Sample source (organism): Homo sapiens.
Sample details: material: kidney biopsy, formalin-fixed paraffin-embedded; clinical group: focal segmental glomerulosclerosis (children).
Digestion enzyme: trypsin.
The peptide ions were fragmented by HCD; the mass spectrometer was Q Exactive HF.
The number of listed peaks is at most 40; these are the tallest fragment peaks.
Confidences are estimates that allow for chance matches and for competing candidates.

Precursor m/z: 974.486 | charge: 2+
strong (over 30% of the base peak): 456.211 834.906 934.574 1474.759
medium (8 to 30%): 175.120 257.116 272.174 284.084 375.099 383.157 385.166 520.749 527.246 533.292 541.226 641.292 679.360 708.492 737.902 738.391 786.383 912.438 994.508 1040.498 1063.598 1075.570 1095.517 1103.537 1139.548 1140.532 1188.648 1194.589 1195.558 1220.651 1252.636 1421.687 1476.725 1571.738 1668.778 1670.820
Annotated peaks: 175.120: y1 +R, 679.360: y5, 1095.517: y9, 1194.589: y10 +V, 1421.687: y13 +GGI, 257.116: b2 +[+27.9949]-DI, 385.166: b3 +Q, 456.211: b4 +A, 527.246: b5 +A, 641.292: b7 +GG, 1474.759: y14-H2O
Possible sequences:
* [+27.9949]-DIQAAGGIVTAEDLNNYR | highly likely
Mods: formylation on the N-terminus
Elemental formula: C82H130N24O31
Calculated mass: 1946.9334 Da
Matched intensity: 31%
Bonds covered: 9 of 17
Observed mass: 1946.957 Da
Order not shown by the fragments: D1-I2, T10-D13, L14-Y17